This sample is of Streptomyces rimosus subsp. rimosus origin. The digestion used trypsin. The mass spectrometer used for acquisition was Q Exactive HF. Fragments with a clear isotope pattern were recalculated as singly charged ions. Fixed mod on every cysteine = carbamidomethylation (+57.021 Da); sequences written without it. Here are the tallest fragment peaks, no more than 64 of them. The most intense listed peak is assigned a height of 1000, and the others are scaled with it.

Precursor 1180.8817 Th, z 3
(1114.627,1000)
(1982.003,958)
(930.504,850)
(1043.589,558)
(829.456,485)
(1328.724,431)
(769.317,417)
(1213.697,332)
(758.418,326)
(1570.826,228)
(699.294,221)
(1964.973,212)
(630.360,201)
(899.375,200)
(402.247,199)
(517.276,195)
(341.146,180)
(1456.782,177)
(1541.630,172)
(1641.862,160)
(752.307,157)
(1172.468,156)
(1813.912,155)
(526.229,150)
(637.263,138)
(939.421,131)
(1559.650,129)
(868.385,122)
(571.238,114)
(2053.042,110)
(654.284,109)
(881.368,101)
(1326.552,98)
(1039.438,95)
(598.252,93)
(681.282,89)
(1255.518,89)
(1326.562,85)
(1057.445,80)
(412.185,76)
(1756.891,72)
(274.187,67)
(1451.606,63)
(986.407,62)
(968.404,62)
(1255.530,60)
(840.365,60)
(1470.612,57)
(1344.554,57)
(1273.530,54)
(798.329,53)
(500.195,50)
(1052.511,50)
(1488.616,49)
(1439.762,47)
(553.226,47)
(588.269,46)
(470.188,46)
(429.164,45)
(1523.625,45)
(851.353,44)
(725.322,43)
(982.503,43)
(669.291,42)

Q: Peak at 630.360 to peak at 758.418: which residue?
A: A gap of 128.058 fits glutamine (Q), residue mass 128.059.

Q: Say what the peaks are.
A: 1114.63 = y10; 1982.00 = y19; 930.50 = y8; 1043.59 = y9; 829.46 = y7; 1328.72 = y12; 1213.70 = y11; 758.42 = y6; 1570.83 = y14; 699.29 = b7; 1964.97 = y19-NH3; 630.36 = y5; 899.38 = b9; 402.25 = y3; 517.28 = y4; 341.15 = internal-PAGD; 1456.78 = y13; 1541.63 = b17-H2O; 1641.86 = y15; 1172.47 = b12; 1813.91 = y17; 526.23 = internal-PAGDAN; 1559.65 = b17; 571.24 = b6; 2053.04 = y20; 881.37 = b9-H2O; 1326.55 = b14-H2O; 1039.44 = b11-H2O; 598.25 = internal-PDDAAQ; 681.28 = b7-H2O; 1255.52 = b13-H2O; 1057.45 = b11; 412.19 = internal-PAGDA; 1756.89 = y16; 274.19 = y2; 986.41 = b10; 968.40 = b10-H2O; 1470.61 = b16-H2O; 1344.55 = b14; 1273.53 = b13; 1488.62 = b16; 1439.76 = y13-NH3; 553.23 = b6-H2O; 470.19 = internal-PDDAA; 429.16 = b4; 982.50 = y19-H2O^2

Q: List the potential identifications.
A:
1) TPDDAAQAESADTAGSAPAGDANQDVALTAQLDQVR (0.99)

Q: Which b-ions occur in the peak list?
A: b4, b6, b7, b9, b10, b11, b12, b13, b14, b16 and b17.

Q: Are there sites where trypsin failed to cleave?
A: Missed cleavages: none.